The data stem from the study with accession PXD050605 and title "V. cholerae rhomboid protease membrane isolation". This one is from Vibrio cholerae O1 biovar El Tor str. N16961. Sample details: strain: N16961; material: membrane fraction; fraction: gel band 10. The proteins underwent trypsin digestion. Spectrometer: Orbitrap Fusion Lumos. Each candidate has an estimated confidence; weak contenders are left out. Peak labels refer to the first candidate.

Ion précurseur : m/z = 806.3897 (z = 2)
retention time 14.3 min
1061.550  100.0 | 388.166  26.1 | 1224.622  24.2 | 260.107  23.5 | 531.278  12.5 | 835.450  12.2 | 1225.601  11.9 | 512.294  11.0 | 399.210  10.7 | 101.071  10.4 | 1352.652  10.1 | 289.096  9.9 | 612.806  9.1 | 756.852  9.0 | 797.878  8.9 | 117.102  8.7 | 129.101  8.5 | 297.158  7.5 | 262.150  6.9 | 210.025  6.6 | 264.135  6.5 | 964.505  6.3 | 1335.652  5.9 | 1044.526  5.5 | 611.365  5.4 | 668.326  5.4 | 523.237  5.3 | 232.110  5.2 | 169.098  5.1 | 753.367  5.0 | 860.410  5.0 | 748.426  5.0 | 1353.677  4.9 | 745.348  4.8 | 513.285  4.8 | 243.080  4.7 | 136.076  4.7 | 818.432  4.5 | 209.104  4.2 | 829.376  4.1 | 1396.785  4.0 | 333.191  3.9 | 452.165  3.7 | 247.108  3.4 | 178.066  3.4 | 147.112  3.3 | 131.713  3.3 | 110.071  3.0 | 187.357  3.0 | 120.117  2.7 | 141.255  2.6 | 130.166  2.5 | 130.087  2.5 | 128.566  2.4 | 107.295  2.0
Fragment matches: [(262.150, "y2"), (399.210, "y3"), (512.294, "y4"), (611.365, "y5"), (748.426, "y6"), (835.450, "y7"), (964.505, "y8"), (1061.550, "y9"), (531.278, "y9^2"), (1224.622, "y10"), (612.806, "y10^2"), (1352.652, "y11"), (756.852, "y12^2"), (260.107, "b2"), (388.166, "b3"), (818.432, "y7-NH3"), (1044.526, "y9-NH3"), (1335.652, "y11-NH3"), (668.326, "y11-NH3^2"), (232.110, "a2"), (797.878, "precursor-NH3^2"), (289.096, "internal C[+57.0215]Q"), (101.071, "imm Q"), (110.071, "imm H"), (136.076, "imm Y")]
Peptide candidates:
- VC[+57.0215]QYPESHVLHSR, probability 0.99
Mods: carbamidomethylation on C2
Explained intensity: 71%
Bonds covered: 11 of 12
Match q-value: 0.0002
Protein match: 2-oxoglutarate dehydrogenase E1 component (VC_2087, Q9KQB3)
Location: 564-576
Neutral mass: 1610.765 Da
Residues whose order the peaks leave open: S12-R13